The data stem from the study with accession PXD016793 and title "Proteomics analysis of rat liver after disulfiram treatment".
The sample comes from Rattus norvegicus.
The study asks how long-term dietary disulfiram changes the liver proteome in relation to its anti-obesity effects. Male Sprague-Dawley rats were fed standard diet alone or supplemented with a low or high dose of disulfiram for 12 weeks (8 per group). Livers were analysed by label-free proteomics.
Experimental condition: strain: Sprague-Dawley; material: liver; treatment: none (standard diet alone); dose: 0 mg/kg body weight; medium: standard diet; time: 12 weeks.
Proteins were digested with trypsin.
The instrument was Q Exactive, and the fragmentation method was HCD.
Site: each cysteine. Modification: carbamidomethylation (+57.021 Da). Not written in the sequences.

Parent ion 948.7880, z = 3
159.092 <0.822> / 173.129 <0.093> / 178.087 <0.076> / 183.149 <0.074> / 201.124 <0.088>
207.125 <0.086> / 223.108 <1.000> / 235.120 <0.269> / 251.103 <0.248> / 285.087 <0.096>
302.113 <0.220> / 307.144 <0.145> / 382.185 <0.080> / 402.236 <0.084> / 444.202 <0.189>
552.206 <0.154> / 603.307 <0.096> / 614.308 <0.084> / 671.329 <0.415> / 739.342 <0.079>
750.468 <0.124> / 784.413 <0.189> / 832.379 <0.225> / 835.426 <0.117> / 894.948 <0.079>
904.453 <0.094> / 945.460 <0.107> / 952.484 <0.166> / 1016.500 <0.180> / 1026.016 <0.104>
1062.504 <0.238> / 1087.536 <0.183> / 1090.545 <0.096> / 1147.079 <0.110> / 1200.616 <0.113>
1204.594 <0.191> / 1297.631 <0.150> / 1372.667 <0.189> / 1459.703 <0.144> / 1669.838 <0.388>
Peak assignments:
223.108  a2
159.092  W immonium
671.329  y6
1669.838  y15
235.120  internal PH
251.103  b2
1062.504  y9
302.113  internal WD
1204.594  y21^2
444.202  y3
784.413  y7
1372.667  y12
952.484  y17^2
552.206  b4
1297.631  y22^2
307.144  y2
1459.703  y13
835.426  y15^2
1147.079  y20^2
1026.016  y18^2
1090.545  y19^2
173.129  internal IS-CO
201.124  internal IS
207.125  internal PH-CO
614.308  y5
382.185  internal FPH
894.948  y16-H2O^2
Plausible peptides:
#1 SYWDLEFPHPISPNVDYIGGLHCK	near certain, 99%
Chemical formula: C132H186N32O37S | Monoisotopic mass: 2843.3377 Da | Share of listed intensity explained: 80% | Bonds covered: 15 of 23 | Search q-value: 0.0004 | Precursor neutral mass: 2843.342 Da | Residues whose order the peaks leave open: S1-Y2, P8-H9, P10-I11, P13-V15, D16-Y17, G20-L21, C23-K24